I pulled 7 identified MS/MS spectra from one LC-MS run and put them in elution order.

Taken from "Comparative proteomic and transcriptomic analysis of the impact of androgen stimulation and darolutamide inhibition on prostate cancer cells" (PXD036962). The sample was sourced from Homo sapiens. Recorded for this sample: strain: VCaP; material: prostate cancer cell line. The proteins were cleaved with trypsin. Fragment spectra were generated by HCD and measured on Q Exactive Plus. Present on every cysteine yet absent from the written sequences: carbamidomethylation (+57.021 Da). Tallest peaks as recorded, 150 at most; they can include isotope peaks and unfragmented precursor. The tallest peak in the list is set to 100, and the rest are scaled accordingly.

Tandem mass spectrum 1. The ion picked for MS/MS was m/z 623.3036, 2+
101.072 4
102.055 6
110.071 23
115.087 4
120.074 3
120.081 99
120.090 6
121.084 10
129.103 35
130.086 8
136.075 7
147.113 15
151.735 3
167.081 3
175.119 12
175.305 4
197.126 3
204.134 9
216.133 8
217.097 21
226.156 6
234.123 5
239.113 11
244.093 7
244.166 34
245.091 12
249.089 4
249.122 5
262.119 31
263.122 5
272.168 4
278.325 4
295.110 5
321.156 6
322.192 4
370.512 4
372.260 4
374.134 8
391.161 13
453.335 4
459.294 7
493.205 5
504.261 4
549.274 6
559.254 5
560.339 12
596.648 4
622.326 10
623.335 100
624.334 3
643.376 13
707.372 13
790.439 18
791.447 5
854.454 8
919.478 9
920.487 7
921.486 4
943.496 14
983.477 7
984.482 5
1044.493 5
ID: FNEFM(+15.99)TSKPK picked at isotope +1
Confidence in the match: high, 99%
Competing matches: n/a
Calculated mass: 1243.5907 Da
Bond coverage: 9 of 9
From protein: Formin-binding protein 1 (FNBP1, Q96RU3)
Assignments: 102.055 [imm E]; 120.081 [imm F]; 121.084 [imm F 13C]; 129.103 [y1-H2O]; 130.086 [y1-NH3]; 147.113 [y1]; 216.133 [int. SK]; 226.156 [y2-H2O]; 234.123 [a2]; 244.093 [int. NE]; 244.166 [y2]; 245.091 [b2-NH3]; 249.089 [int. M(+15.99)T]; 262.119 [b2]; 263.122 [b2 13C]; 295.110 [int. FM(+15.99)]; 372.260 [y3]; 374.134 [b3-NH3]; 391.161 [b3]; 459.294 [y4]; 549.274 [y9++]; 560.339 [y5]; 643.376 [y6-CH4SO]; 707.372 [y6]; 983.477 [y8]; 984.482 [y8 13C]

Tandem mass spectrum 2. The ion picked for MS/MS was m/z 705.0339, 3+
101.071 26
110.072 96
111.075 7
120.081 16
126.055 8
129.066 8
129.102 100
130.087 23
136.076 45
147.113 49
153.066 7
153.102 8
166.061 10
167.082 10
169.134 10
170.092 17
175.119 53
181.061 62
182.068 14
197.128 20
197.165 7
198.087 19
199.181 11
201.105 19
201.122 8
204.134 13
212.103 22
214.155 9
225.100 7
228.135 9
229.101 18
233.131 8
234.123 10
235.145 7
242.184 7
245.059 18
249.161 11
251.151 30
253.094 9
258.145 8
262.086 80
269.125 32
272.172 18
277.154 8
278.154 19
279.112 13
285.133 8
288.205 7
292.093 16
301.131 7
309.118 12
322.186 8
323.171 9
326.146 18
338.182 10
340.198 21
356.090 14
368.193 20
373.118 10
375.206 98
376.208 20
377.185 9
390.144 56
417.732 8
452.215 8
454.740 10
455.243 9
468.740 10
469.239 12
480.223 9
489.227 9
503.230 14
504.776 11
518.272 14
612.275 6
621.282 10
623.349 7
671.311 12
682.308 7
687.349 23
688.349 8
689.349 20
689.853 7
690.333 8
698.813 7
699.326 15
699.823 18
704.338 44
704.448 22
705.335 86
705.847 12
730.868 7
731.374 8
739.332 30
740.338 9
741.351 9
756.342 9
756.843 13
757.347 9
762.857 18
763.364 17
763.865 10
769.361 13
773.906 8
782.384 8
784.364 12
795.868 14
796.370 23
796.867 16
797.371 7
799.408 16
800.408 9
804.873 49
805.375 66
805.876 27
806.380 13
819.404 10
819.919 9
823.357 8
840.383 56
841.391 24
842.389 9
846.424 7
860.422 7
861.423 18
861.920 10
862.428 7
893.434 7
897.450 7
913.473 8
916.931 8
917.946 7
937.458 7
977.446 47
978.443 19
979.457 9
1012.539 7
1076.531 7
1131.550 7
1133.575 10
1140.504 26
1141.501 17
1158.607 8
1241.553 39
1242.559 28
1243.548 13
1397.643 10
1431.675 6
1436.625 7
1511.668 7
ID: KLYEQHHVVQDM(+15.99)LVPMK picked at isotope +2
Confidence in the match: high, 99%
Competing matches: n/a
Calculated mass: 2110.0704 Da
Bond coverage: 10 of 16
From protein: Delta(24)-sterol reductase (DHCR24, Q15392)
Assignments: 101.071 [imm Q]; 110.072 [imm H]; 111.075 [imm H 13C]; 129.102 [y1-H2O]; 130.087 [y1-NH3]; 136.076 [imm Y]; 147.113 [y1]; 242.184 [b2]; 278.154 [y2]; 323.171 [b5-NH3++]; 375.206 [y3]; 376.208 [y3 13C]; 468.740 [b7++]; 469.239 [b7++ 13C]; 518.272 [b8++]; 689.349 [b11++]; 689.853 [b11++ 13C]; 762.857 [b12++]; 763.364 [b12++ 13C]; 763.865 [b12++ 13C2]; 782.384 [b6-NH3]; 799.408 [b6]; 800.408 [b6 13C]; 819.404 [b13++]; 860.422 [b14-NH3++]

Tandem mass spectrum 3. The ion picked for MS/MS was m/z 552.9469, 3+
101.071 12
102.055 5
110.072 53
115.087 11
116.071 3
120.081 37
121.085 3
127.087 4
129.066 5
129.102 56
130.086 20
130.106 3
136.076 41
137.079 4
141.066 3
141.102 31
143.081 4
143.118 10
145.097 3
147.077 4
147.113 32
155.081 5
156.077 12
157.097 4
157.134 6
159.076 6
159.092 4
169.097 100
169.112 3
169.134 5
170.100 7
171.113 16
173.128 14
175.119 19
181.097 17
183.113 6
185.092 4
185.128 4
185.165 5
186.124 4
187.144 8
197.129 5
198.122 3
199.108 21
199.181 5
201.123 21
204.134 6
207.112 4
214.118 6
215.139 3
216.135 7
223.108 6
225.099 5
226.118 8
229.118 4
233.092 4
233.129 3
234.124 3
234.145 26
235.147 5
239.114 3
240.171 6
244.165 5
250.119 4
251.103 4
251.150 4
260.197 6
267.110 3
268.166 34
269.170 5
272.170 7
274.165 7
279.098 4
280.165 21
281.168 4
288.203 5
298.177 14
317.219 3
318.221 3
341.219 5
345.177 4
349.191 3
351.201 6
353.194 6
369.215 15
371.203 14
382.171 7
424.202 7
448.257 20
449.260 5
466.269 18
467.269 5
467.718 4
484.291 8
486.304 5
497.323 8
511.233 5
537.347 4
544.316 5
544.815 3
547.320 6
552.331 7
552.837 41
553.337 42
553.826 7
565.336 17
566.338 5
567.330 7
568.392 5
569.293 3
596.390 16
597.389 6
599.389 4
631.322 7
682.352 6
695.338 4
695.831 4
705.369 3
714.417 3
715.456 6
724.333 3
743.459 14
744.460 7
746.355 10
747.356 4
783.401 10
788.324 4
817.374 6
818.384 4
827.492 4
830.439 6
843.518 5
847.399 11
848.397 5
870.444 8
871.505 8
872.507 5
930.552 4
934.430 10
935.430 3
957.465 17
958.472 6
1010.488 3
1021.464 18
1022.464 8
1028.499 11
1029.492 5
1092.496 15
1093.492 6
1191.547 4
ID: PAVPTVASSTDM(+15.99)LHSK
Confidence in the match: high, 99%
Competing matches: n/a
Calculated mass: 1655.8189 Da
Mass error: -0.0 ppm
Bond coverage: 13 of 15
From protein: Cytoskeleton-associated protein 5 (CKAP5, Q14008)
Assignments: 110.072 [imm H]; 129.102 [y1-H2O]; 130.086 [y1-NH3]; 130.106 [y1-H2O 13C]; 141.066 [int. AS-H2O]; 141.102 [a2]; 143.118 [int. AV-CO]; 147.113 [y1]; 159.076 [int. AS]; 169.097 [b2]; 169.134 [int. VP-CO]; 170.100 [b2 13C]; 171.113 [int. AV]; 173.128 [int. TV-CO]; 181.097 [int. PT-H2O]; 183.113 [int. TV-H2O]; 197.129 [int. VP]; 199.108 [int. PT]; 201.123 [int. TV]; 216.135 [y2-H2O]; 225.099 [int. HS]; 234.145 [y2]; 235.147 [y2 13C]; 240.171 [a3]; 251.150 [int. LH]; 268.166 [b3]; 269.170 [b3 13C]; 280.165 [int. VPT-H2O]; 281.168 [int. VPT-H2O 13C]; 298.177 [int. VPT]; 345.177 [int. VASS]; 353.194 [y3-H2O]; 369.215 [int. AVPT]; 371.203 [y3]; 424.202 [y7++]; 448.257 [b5-H2O]; 449.260 [b5-H2O 13C]; 466.269 [b5]; 467.269 [b5 13C]; 467.718 [y8++]; 484.291 [y4]; 511.233 [y9++]; 547.320 [b6-H2O]; 565.336 [b6]; 566.338 [b6 13C]; 567.330 [y5-CH4SO]; 631.322 [y5]; 682.352 [y6-CH4SO]; 695.338 [y13++]; 746.355 [y6]; 747.356 [y6 13C]; 783.401 [y7-CH4SO]; 847.399 [y7]; 848.397 [y7 13C]; 934.430 [y8]; 935.430 [y8 13C]; 957.465 [y9-CH4SO]; 958.472 [y9-CH4SO 13C]; 1021.464 [y9]; 1022.464 [y9 13C]; 1028.499 [y10-CH4SO]; 1092.496 [y10]; 1093.492 [y10 13C]

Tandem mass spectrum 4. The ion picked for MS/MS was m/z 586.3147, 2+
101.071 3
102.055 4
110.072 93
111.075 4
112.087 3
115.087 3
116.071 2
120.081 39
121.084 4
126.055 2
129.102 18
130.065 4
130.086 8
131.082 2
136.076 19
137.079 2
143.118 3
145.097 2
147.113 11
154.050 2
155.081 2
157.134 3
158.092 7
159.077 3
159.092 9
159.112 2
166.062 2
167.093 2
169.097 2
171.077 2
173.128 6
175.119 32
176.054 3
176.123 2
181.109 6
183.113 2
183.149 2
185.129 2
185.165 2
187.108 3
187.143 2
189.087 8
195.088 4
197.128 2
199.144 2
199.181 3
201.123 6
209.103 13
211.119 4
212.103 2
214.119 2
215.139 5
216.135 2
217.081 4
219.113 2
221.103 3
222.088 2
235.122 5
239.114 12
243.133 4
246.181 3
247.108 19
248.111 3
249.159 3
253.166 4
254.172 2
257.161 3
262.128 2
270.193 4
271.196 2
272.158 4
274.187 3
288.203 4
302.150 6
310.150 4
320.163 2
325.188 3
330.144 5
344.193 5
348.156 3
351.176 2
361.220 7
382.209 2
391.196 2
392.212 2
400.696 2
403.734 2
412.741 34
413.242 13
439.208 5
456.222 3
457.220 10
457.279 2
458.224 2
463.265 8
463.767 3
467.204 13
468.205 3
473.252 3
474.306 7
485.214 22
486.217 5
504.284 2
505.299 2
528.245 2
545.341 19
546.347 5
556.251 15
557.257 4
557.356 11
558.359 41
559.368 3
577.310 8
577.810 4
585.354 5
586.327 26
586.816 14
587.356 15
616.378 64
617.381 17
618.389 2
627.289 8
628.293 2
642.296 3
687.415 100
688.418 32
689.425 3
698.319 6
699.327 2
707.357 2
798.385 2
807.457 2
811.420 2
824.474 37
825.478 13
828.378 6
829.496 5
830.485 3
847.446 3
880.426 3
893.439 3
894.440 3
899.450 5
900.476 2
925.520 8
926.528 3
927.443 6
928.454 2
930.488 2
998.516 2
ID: (+27.99)-FATHAAALSVR
Confidence in the match: fairly high, 85%
Competing matches: n/a
Calculated mass: 1170.6146 Da
Mass error: +0.2 ppm
Bond coverage: 9 of 10
From protein: Splicing factor, proline- and glutamine-rich (SFPQ, P23246)
Assignments: 110.072 [imm H]; 111.075 [imm H 13C]; 112.087 [imm R-NH3]; 120.081 [imm F]; 121.084 [imm F 13C]; 157.134 [int. AL-CO]; 158.092 [y1-NH3]; 159.112 [int. SV-CO]; 169.097 [int. SV-H2O]; 173.128 [int. LS-CO]; 175.119 [y1]; 176.123 [y1 13C]; 181.109 [int. HA-CO]; 183.113 [int. LS-H2O]; 185.129 [int. AL]; 187.108 [int. SV]; 201.123 [int. LS]; 209.103 [int. HA]; 211.119 [int. TH-CO]; 214.119 [int. AAA]; 219.113 [a2]; 221.103 [int. TH-H2O]; 239.114 [int. TH]; 247.108 [b2]; 248.111 [b2 13C]; 257.161 [y2-NH3]; 272.158 [int. ALS]; 274.187 [y2]; 310.150 [int. ATH]; 320.163 [a3]; 330.144 [b3-H2O]; 344.193 [y3-NH3]; 348.156 [b3]; 351.176 [int. HAAA]; 361.220 [y3]; 403.734 [y8-H2O++]; 412.741 [y8++]; 413.242 [y8++ 13C]; 457.220 [a4]; 457.279 [y4-NH3]; 458.224 [a4 13C]; 463.265 [y9++]; 463.767 [y9++ 13C]; 467.204 [b4-H2O]; 468.205 [b4-H2O 13C]; 474.306 [y4]; 485.214 [b4]; 486.217 [b4 13C]; 545.341 [y5]; 546.347 [y5 13C]; 556.251 [b5]; 557.257 [b5 13C]; 577.310 [precursor-H2O++]; 577.810 [precursor-H2O++ 13C]; 616.378 [y6]; 617.381 [y6 13C]; 618.389 [y6 13C2]; 627.289 [b6]; 628.293 [b6 13C]; 687.415 [y7]; 688.418 [y7 13C]; 689.425 [y7 13C2]; 698.319 [b7]; 699.327 [b7 13C]; 824.474 [y8]; 825.478 [y8 13C]; 880.426 [b9-H2O]; 925.520 [y9]; 926.528 [y9 13C]

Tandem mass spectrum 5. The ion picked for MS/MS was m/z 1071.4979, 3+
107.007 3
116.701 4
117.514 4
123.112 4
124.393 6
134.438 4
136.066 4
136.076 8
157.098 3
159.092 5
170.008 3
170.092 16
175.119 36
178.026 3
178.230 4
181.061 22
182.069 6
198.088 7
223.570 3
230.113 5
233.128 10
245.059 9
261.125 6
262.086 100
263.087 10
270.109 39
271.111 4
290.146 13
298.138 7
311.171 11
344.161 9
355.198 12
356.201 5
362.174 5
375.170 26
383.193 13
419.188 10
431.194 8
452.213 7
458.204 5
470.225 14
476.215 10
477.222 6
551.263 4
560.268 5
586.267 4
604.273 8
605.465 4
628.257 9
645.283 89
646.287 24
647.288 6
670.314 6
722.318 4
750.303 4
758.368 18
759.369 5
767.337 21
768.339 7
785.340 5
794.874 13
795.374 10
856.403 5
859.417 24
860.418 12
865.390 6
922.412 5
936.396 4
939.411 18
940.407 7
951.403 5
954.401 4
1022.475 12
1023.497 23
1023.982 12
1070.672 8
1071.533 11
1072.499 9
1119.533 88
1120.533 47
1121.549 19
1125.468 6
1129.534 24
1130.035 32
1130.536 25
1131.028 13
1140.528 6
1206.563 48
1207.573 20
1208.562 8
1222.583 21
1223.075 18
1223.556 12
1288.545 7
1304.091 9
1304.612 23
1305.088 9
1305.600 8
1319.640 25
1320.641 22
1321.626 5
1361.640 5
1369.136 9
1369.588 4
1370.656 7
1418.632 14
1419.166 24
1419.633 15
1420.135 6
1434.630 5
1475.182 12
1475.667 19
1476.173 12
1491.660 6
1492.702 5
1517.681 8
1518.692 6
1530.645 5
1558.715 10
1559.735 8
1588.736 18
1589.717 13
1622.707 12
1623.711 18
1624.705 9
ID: NM(+15.99)ITQYWPDRETAPGDISPYTIPEEDR picked at isotope +2
Confidence in the match: high, 99%
Competing matches: n/a
Calculated mass: 3209.4612 Da
Bond coverage: 18 of 26
From protein: Importin-7 (IPO7, O95373)
Assignments: 136.076 [imm Y]; 159.092 [imm W]; 175.119 [y1]; 198.088 [b2-CH4SO]; 230.113 [int. TQ]; 245.059 [b2-NH3]; 261.125 [int. M(+15.99)I]; 262.086 [b2]; 263.087 [b2 13C]; 270.109 [int. PGD]; 271.111 [int. PGD 13C]; 290.146 [y2]; 311.171 [b3-CH4SO]; 344.161 [int. M(+15.99)IT-H2O]; 362.174 [int. M(+15.99)IT]; 375.170 [b3]; 383.193 [int. PGDI]; 419.188 [y3]; 458.204 [b4-H2O]; 470.225 [int. PGDIS]; 476.215 [b4]; 477.222 [b4 13C]; 551.263 [y9-H2O++]; 560.268 [y9++]; 586.267 [b5-H2O]; 604.273 [b5]; 628.257 [y5-NH3]; 645.283 [y5]; 646.287 [y5 13C]; 647.288 [y5 13C2]; 670.314 [int. PDRETA]; 750.303 [b6-NH3]; 758.368 [y6]; 759.369 [y6 13C]; 767.337 [b6]; 768.339 [b6 13C]; 794.874 [y14++]; 795.374 [y14++ 13C]; 859.417 [y7]; 860.418 [y7 13C]; 936.396 [b7-NH3]; 1022.475 [y8]; 1023.497 [y18++]; 1119.533 [y9]; 1120.533 [y9 13C]; 1129.534 [y20++]; 1130.035 [y20++ 13C]; 1130.536 [y20++ 13C2]; 1131.028 [y20++ 13C3]; 1206.563 [y10]; 1207.573 [y10 13C]; 1222.583 [y21++]; 1223.075 [y21++ 13C]; 1304.091 [y22++]; 1319.640 [y11]; 1320.641 [y11 13C]; 1418.632 [y24++]; 1475.182 [y25++]; 1588.736 [y14]; 1622.707 [b13]; 1623.711 [b13 13C]; 1624.705 [b13 13C2]

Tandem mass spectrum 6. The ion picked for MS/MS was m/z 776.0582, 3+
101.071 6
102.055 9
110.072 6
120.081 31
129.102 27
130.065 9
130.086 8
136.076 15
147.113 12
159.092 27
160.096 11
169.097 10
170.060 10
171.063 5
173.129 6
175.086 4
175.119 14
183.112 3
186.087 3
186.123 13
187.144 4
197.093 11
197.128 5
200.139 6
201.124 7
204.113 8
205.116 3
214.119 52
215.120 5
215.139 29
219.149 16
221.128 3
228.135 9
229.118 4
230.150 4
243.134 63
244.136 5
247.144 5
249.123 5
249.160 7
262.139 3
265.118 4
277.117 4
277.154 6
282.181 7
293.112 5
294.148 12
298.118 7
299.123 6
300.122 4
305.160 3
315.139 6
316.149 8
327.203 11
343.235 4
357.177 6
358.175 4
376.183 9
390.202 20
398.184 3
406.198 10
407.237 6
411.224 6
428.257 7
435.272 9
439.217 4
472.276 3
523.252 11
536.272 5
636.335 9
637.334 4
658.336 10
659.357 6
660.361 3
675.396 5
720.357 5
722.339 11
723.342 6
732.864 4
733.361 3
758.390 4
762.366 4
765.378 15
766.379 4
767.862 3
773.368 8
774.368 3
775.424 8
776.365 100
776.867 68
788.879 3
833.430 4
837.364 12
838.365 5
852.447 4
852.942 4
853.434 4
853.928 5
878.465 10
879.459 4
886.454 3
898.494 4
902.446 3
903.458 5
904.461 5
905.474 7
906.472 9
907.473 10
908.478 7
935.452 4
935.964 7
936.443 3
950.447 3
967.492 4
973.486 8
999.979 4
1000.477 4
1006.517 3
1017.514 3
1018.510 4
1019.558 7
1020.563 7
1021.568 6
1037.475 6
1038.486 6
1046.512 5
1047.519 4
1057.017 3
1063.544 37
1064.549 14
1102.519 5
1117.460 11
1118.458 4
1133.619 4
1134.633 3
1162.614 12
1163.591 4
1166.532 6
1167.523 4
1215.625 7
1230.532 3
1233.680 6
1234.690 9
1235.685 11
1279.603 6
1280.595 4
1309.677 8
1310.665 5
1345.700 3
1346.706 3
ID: VNLEYLEGKLESLDGEELM(+15.99)K picked at isotope +1
Confidence in the match: high, 99%
Competing matches: n/a
Calculated mass: 2324.1457 Da
Bond coverage: 15 of 19
From protein: Armadillo-like helical domain-containing protein 3 (ARMH3, Q5T2E6)
Assignments: 102.055 [imm E]; 129.102 [y1-H2O]; 130.086 [y1-NH3]; 136.076 [imm Y]; 147.113 [y1]; 186.123 [a2]; 197.093 [b2-NH3]; 214.119 [b2]; 215.120 [b2 13C]; 230.150 [y2-CH4SO]; 277.117 [y2-NH3]; 294.148 [y2]; 316.149 [int. SLD]; 327.203 [b3]; 343.235 [y3-CH4SO]; 357.177 [int. NLE]; 390.202 [y3-NH3]; 406.198 [int. LEY]; 407.237 [y3]; 439.217 [b4-NH3]; 472.276 [y4-CH4SO]; 536.272 [y4]; 636.335 [b11-NH3++]; 658.336 [y6-CH4SO]; 722.339 [y6]; 723.342 [y6 13C]; 732.864 [y13++]; 733.361 [y13++ 13C]; 773.368 [y7-CH4SO]; 774.368 [y7-CH4SO 13C]; 788.879 [y14-NH3++]; 837.364 [y7]; 838.365 [y7 13C]; 853.928 [y15++]; 886.454 [y8-CH4SO]; 903.458 [y16-CH4SO++]; 935.452 [y16++]; 950.447 [y8]; 973.486 [y9-CH4SO]; 999.979 [y17++]; 1000.477 [y17++ 13C]; 1037.475 [y9]; 1038.486 [y9 13C]; 1102.519 [y10-CH4SO]; 1166.532 [y10]; 1279.603 [y11]; 1280.595 [y11 13C]

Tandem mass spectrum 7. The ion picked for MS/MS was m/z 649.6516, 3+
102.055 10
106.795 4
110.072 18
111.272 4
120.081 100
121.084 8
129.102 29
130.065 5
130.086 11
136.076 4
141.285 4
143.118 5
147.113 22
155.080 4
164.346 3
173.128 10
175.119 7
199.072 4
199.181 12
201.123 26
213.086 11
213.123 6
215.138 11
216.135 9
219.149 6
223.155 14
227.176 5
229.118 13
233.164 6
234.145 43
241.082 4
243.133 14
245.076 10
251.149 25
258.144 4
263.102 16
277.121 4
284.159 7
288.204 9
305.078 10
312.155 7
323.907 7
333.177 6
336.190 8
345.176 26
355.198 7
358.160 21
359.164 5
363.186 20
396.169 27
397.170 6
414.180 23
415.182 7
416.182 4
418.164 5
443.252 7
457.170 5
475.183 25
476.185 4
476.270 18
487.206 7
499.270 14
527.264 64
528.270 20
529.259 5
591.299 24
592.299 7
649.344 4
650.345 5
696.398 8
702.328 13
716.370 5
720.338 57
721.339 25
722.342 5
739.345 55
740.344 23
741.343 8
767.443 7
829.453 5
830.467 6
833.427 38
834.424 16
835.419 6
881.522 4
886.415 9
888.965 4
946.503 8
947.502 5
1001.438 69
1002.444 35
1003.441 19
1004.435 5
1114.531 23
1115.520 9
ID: HLM(+31.99)LPDFDLLEDIESK
Confidence in the match: fairly high, 90%
Competing matches: n/a
Calculated mass: 1945.9343 Da
Mass error: -0.7 ppm
Bond coverage: 13 of 15
From protein: X-ray repair cross-complementing protein 5 (XRCC5, P13010)
Assignments: 102.055 [imm E]; 110.072 [imm H]; 120.081 [imm F]; 121.084 [imm F 13C]; 129.102 [y1-H2O]; 130.086 [y1-NH3]; 147.113 [y1]; 199.181 [int. LL-CO]; 201.123 [int. DL-CO]; 213.086 [int. PD]; 215.138 [int. LE-CO]; 216.135 [y2-H2O]; 223.155 [a2]; 227.176 [int. LL]; 229.118 [int. DL]; 234.145 [y2]; 243.133 [int. LE]; 245.076 [int. ED]; 251.149 [b2]; 263.102 [int. DF]; 277.121 [int. LM(+31.99)]; 345.176 [y3-H2O]; 358.160 [int. LED]; 359.164 [int. LED 13C]; 363.186 [y3]; 396.169 [b3-H2O]; 397.170 [b3-H2O 13C]; 414.180 [b3]; 415.182 [b3 13C]; 475.183 [int. PDFD]; 476.185 [int. PDFD 13C]; 476.270 [y4]; 487.206 [int. EDIE]; 499.270 [a4]; 527.264 [b4]; 528.270 [b4 13C]; 591.299 [y5]; 592.299 [y5 13C]; 702.328 [y6-H2O]; 720.338 [y6]; 721.339 [y6 13C]; 722.342 [y6 13C2]; 739.345 [b6]; 740.344 [b6 13C]; 741.343 [b6 13C2]; 833.427 [y7]; 834.424 [y7 13C]; 886.415 [b7]; 946.503 [y8]; 947.502 [y8 13C]; 1001.438 [b8]; 1002.444 [b8 13C]; 1003.441 [b8 13C2]; 1114.531 [b9]